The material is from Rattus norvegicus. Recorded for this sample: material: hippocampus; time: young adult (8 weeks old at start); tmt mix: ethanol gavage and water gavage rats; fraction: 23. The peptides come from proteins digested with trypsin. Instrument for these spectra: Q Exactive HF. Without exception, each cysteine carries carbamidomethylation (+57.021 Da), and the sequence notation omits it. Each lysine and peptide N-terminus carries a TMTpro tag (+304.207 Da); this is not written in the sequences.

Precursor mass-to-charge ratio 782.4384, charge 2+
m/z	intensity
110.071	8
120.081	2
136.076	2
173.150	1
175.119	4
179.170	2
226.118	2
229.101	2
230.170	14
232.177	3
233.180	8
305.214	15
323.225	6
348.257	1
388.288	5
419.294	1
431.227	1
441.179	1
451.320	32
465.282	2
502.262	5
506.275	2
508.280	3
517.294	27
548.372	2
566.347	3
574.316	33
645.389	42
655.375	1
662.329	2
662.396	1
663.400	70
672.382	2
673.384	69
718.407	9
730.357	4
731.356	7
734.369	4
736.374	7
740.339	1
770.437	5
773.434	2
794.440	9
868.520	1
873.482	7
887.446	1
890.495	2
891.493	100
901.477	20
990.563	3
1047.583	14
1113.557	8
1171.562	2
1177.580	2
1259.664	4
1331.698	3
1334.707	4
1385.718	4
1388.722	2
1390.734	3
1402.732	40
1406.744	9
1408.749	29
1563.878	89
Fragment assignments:
y1	451.320
y2	566.347
y3	663.400
y4	794.440
y5	891.493
y6	990.563
y7	1047.583
b2	517.294
b3	574.316
b4	673.384
b5	770.437
b6	901.477
b8	1113.557
y3-H2O	645.389
y5-H2O	873.482
b4-H2O	655.375
p-H2O++	773.434
p	1563.878
internal PM	229.101
internal PMPD	441.179
cleaved tag	305.214
Leading candidate: PDGVPMPDK
Confidence: 99%
Competing matches: none found
Modified residues: only the fixed ones; Calculated monoisotopic mass: 1562.8624 Da; Mass error: -0.1 ppm; Explained intensity: 72%; Bonds covered: 7 of 8; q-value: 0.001; Source protein: Phosphoglycerate kinase 1 (Pgk1, P16617); Protein's organism: Rattus norvegicus; Precursor neutral mass: 1562.862 Da